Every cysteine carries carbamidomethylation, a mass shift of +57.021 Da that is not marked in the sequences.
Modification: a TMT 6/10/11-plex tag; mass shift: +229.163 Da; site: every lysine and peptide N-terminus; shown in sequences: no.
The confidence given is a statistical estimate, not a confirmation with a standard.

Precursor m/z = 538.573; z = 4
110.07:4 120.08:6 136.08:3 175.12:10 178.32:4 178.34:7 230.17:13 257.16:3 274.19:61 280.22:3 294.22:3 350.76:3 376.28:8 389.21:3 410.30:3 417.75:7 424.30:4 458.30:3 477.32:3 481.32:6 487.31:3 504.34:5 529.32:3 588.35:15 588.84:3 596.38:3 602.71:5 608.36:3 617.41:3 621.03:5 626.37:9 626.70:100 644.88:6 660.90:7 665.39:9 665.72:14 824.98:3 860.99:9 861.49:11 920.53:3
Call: KLFNLSKEDDVR (99%)
PTMs: only the fixed ones
Elemental formula: C88[13C]12H166N21[15N]3O27
Calculated monoisotopic mass: 2150.2668 Da
Intensity explained: 62%
Bond coverage: 7 of 11
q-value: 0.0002
Protein: Small ribosomal subunit protein eS6 (RPS6, P62753)
Residues: 143-154
Protein's organism: Homo sapiens
Measured neutral mass: 2150.263 Da
Stretches of unproven order: L5-D9
Marked peaks: 626.70 [b10^3], 274.19 [y2], 588.35 [b9^3], 230.17 [tag ion], 175.12 [y1], 481.32 [b4^2], 120.08 [immonium F], 424.30 [b3^2], 389.21 [y3], 294.22 [b1^2], 350.76 [b2^2], 487.31 [internal KE], 257.16 [y2-17]

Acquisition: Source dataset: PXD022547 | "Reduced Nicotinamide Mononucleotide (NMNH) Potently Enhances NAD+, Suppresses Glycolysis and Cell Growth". The origin of the sample is Homo sapiens. Recorded for this sample: material: cultured cells. Enzymatic digestion was performed using trypsin. The measurements used Orbitrap Fusion Lumos as the mass spectrometer and HCD for fragmentation.